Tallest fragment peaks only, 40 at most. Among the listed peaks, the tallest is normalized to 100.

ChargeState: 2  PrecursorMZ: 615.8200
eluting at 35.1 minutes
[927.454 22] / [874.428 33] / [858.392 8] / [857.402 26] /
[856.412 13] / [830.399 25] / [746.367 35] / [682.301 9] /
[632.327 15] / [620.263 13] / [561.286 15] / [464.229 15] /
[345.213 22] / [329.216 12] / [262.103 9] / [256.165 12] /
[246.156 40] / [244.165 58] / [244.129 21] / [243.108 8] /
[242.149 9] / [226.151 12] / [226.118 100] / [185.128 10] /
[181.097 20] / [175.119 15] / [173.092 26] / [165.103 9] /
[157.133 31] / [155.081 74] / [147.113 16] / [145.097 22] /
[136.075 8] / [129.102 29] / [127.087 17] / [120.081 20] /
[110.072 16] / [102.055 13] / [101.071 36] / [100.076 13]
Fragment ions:
y1: 147.113
y2: 244.165
y3: 345.213
y5: 561.286
y6: 632.327
y7: 746.367
y8: 874.428
b2: 173.092
b3: 244.129
y1-H2O: 129.102
y8-H2O: 856.412
y8-NH3: 857.402
b2-H2O: 155.081
b3-H2O: 226.118
a2: 145.097
internal AI-CO: 157.133
internal AI: 185.128
internal IQ: 242.149
internal QN: 243.108
immonium Q: 101.071
immonium E: 102.055
Hits:
1. ATAIQNASETPK	confident, 99%
Molecular formula: C51H87N15O20
Theoretical neutral mass: 1229.6252 Da
Cleavages seen: 9 of 11
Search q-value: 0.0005
Observed mass: 1229.625 Da
Cleavage: one end was not made by the enzyme
Order not shown by the fragments: A1-T2, S8-E9

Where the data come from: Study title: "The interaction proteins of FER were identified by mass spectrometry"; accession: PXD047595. The biological source of the sample is Arabidopsis thaliana. Bead-bound IP proteins denatured in GdmCl, filter-aided (10 kDa) trypsin digestion, C18 StageTip desalting; nano-LC C18 90 min gradient on Q Exactive Plus, top-20 DDA HCD. Conditions of this sample: genotype: FER-GFP transgenic; treatment: FER-GFP pull-down. Enzymatic digestion was performed using trypsin. Spectra from Q Exactive Plus, fragmentation method HCD.